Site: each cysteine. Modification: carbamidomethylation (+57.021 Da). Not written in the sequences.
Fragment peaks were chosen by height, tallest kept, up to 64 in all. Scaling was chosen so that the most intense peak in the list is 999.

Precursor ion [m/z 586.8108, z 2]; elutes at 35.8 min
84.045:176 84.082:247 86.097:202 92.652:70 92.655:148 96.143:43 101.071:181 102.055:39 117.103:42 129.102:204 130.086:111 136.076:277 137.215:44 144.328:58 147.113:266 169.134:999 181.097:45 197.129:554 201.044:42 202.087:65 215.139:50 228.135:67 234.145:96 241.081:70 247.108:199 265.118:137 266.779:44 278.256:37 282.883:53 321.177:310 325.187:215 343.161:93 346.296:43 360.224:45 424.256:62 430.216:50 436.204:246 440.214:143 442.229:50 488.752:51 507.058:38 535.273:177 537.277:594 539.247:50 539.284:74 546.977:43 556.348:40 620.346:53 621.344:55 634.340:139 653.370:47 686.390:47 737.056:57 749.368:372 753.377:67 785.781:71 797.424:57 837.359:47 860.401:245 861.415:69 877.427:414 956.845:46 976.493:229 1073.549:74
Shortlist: {"VPVQDVVDSSK": "almost certain"}
Modified residues: none
Molecular formula: C50H85N13O19
Precursor mass error: -1.2 ppm
Bond coverage: 10 of 10
Taxon: Sparus aurata
Neutral mass: 1171.607 Da
Residues whose order the peaks leave open: none
Fragment matches: y1 at 147.11, y2 at 234.15, y3 at 321.18, y4 at 436.20, y5 at 535.27, y6 at 634.34, y7 at 749.37, y8 at 877.43, y9 at 976.49, y9 2+ at 488.75, y10 at 1073.55, y10 2+ at 537.28, b2 at 197.13, b4 at 424.26, b5 at 539.28, y1-H2O at 129.10, y1-NH3 at 130.09, y8-NH3 at 860.40, y8-H2O 2+ at 430.22, b6-H2O at 620.35, a2 at 169.13, internal VQ at 228.14, internal PVQ at 325.19, internal VQD at 343.16, internal PVQD at 440.21, internal VQDV at 442.23, Q-NH3 immonium at 84.05, K-NH3 immonium at 84.08, Q immonium at 101.07

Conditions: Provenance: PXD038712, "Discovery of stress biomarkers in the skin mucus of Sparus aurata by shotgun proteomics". The biological material was derived from Sparus aurata. Experimental condition: material: skin mucus; treatment: hypoxia. Proteins were proteolysed with trypsin. The mass spectrometer used for acquisition was Q Exactive.